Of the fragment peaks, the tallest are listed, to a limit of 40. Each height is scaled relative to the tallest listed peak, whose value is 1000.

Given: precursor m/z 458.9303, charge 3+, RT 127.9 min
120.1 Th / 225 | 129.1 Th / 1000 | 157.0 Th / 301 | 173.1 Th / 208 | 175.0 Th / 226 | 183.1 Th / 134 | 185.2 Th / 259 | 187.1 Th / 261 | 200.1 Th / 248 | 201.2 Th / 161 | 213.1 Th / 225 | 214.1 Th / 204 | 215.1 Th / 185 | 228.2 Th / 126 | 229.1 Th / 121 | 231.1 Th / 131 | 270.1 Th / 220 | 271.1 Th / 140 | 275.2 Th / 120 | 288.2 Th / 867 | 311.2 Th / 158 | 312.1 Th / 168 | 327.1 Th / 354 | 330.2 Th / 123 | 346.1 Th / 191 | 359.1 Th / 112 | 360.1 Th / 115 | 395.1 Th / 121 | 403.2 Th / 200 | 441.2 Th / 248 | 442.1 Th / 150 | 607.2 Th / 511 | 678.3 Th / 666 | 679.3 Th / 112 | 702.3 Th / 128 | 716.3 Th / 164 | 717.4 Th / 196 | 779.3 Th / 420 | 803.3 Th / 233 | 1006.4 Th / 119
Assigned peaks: y1 +R = 175.0, y2 +L = 288.2, y3 +D = 403.2, y5 +GF = 607.2, y6 +A = 678.3, y7 +T = 779.3, y9 +NI = 1006.4, b2 +GV = 157.0, a2 = 129.1, b3 or y2-H2O = 270.1, immonium F = 120.1, y6 iso1 = 679.3
Assignment: GVLVNITAGFDLR [0.99]
Modifications: none; Molecular formula: C62H103N17O18; Theoretical neutral mass: 1373.7667 Da; Intensity explained: 49%; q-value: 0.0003

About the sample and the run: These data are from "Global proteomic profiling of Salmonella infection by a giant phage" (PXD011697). Sample species: Salmonella phage SPN3US. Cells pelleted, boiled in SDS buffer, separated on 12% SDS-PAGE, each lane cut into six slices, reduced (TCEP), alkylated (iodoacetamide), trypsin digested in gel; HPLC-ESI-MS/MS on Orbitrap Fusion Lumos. Sample details: material: cells; medium: M9CA medium with glucose. Enzyme used for proteolysis: trypsin. Data acquired on Orbitrap Fusion Lumos. Fragment tolerance: 0.5 m/z.